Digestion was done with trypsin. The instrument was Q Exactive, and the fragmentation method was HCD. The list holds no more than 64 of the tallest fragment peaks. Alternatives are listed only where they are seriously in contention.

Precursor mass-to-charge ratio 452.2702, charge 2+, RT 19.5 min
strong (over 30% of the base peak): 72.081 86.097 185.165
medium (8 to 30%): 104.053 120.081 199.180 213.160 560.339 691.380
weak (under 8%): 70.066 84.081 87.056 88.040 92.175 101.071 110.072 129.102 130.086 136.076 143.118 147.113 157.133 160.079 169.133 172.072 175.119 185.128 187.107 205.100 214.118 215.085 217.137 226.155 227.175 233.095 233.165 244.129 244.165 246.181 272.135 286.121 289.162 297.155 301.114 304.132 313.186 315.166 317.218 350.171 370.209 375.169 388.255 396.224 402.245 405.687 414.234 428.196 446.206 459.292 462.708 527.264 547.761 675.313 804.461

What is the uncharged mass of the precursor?
In daltons, 902.526, from (m/z − 1.00728) × 2.

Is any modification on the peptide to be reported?
None to report.

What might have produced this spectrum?
VLMTAAAVK
Estimated confidence: 0.99
Not ruled out: -

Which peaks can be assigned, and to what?
147.113,y1
246.181,y2
317.218,y3
388.255,y4
459.292,y5
560.339,y6
691.380,y7
804.461,y8
213.160,b2
129.102,y1-H2O
130.086,y1-NH3
185.165,a2
205.100,int. MT-CO
214.118,int. AAA
215.085,int. MT-H2O
233.095,int. MT
244.129,int. TAA
286.121,int. MTA-H2O
304.132,int. MTA
313.186,int. AAAV
315.166,int. TAAA
375.169,int. MTAA
72.081,imm V
84.081,imm K-NH3
86.097,imm L/I
104.053,imm M

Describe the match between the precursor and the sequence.
Calc. m/z 452.2702, error -0.1 ppm.